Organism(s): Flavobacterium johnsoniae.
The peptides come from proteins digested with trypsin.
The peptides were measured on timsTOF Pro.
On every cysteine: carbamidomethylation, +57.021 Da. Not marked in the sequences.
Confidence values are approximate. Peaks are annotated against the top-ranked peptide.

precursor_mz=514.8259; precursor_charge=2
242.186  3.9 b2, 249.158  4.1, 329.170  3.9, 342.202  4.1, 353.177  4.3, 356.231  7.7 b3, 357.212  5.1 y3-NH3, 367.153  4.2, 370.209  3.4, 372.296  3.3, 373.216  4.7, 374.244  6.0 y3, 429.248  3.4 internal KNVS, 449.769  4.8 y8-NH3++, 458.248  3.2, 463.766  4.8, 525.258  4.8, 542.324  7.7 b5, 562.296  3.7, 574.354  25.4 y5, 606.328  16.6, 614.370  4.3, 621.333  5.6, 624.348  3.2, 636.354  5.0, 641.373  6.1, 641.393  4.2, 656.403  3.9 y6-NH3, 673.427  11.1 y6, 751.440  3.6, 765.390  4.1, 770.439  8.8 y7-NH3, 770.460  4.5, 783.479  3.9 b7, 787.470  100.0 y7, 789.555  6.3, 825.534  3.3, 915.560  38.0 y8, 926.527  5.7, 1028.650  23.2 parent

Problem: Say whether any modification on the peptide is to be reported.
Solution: No.

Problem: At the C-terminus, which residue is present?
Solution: That is lysine (K).

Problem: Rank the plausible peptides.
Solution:
1. IKNVSIQVK 99%